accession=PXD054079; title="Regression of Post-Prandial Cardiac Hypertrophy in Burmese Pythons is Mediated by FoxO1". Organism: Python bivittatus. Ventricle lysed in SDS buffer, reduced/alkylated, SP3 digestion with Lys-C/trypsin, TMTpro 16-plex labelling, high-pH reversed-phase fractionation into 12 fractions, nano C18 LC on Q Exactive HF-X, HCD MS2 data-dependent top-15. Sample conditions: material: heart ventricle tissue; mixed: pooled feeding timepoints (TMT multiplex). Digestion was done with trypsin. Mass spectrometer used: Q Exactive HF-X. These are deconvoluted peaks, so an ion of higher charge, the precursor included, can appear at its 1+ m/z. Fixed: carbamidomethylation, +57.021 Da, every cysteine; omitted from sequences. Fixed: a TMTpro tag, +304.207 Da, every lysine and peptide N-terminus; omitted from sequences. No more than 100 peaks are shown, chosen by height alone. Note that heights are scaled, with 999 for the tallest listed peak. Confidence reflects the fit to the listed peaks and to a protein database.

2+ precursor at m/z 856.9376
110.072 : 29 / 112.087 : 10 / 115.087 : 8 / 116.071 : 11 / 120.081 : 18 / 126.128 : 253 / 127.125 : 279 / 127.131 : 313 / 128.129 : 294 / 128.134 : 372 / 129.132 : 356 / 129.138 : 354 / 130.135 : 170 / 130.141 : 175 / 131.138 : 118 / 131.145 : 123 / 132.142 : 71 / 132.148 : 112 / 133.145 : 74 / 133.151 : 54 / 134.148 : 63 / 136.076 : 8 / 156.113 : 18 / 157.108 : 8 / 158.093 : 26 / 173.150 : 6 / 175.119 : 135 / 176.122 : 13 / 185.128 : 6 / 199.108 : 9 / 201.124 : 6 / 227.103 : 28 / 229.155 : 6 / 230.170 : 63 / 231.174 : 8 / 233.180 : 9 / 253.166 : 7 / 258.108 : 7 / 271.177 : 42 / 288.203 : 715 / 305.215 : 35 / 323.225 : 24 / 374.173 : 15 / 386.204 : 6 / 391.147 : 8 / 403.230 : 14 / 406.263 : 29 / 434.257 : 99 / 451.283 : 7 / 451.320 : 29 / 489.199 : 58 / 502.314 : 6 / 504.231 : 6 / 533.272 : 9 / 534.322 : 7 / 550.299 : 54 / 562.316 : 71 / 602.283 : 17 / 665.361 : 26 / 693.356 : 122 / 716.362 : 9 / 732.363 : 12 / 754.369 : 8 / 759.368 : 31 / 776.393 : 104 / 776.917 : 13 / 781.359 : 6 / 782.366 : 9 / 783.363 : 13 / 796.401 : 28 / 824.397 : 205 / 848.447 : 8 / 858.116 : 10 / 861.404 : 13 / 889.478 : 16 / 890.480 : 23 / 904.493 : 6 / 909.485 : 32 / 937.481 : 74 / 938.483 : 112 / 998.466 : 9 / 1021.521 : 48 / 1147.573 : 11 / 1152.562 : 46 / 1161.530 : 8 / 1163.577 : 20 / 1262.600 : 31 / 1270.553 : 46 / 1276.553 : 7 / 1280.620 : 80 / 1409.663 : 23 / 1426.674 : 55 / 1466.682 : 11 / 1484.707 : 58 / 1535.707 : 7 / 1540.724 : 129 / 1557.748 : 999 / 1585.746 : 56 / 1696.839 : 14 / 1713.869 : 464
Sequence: EQMMLPEFDLR
Est. probability: 99%
Molecular formula: C69[13C]7H122N16[15N]2O22S2; Mass error: +0.5 ppm; Bonds covered: 9 of 10; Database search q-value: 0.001; Taxon: Python bivittatus; Measured neutral mass: 1711.861 Da; Residues whose order the peaks leave open: P6-E7
What each peak is:
y1 +R: 175.119
y2 +L: 288.203
y3 +D: 403.230
y4 +F: 550.299
y6 +PE: 776.393
y7 +L: 889.478
b1 +E: 434.257
b2 +Q: 562.316
b3 +M: 693.356
b4 +M: 824.397
b5 +L: 937.481
b7 +PE: 1163.577
y1-H2O: 157.108
y1-NH3: 158.093
y2-NH3: 271.177
y3-NH3: 386.204
y4-NH3: 533.272
y6-NH3: 759.368
y10-NH3: 1262.600
a1: 406.263
a2: 534.322
a3: 665.361
a4: 796.401
a5: 909.485
int PE-CO: 199.108
int PE: 227.103
int PEF: 374.173
int QMM: 391.147
int PEFD: 489.199
int QMML: 504.231
int PEFDL: 602.283
Imm-R-NH3: 112.087
Imm-F: 120.081
intact tag: 305.215
reporter: 126.128
reporter: 127.125
reporter: 127.131
reporter: 128.129
reporter: 128.134
reporter: 129.132
reporter: 129.138
reporter: 130.135
reporter: 130.141
reporter: 131.138
reporter: 131.145
reporter: 132.142
reporter: 132.148
reporter: 133.145
reporter: 133.151
reporter: 134.148
y1 iso1: 176.122